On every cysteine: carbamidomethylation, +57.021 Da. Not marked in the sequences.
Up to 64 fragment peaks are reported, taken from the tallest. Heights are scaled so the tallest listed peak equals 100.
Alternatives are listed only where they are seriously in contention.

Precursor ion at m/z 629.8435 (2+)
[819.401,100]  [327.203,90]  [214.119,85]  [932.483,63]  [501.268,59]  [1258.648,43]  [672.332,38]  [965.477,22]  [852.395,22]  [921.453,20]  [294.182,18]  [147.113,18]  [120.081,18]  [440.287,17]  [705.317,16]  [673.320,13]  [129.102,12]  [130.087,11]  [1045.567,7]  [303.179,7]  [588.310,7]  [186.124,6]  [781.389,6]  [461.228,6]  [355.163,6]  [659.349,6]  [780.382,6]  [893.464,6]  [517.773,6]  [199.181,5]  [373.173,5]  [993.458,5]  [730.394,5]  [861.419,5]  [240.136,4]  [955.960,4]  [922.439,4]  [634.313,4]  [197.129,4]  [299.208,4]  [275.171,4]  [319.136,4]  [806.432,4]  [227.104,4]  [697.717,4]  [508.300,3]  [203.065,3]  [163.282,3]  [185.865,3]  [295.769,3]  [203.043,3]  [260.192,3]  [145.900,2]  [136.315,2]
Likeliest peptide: [Carbamyl]-GILLFGNPEQK - 85%
Mods: carbamylation on the N-terminus
Precursor error: +0.6 ppm
Explained intensity: 65%
Backbone bonds with an ion: 7 of 10
Order taken from the database: G1-I2, G6-N7, P8-E9
Fragment ions: [(120.08, "imm F"), (129.10, "y1-H2O"), (130.09, "y1-NH3"), (147.11, "y1"), (186.12, "a2"), (214.12, "b2"), (227.10, "internal PE"), (275.17, "y2"), (299.21, "a3"), (327.20, "b3"), (355.16, "internal PEQ"), (440.29, "b4"), (501.27, "y4"), (672.33, "y6"), (819.40, "y7"), (932.48, "y8"), (1045.57, "y9")]

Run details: Species listed for the study: Spodoptera frugiperda and Trichoplusia ni. Experimental condition: strain: High Five; material: cells; extract: tryptic peptides, high pH reversed-phase prefractionated; method: MaxQuant Andromeda peak list, HCD FTMS. For digestion, trypsin was used. Note that fragments of known charge are reported as if singly charged.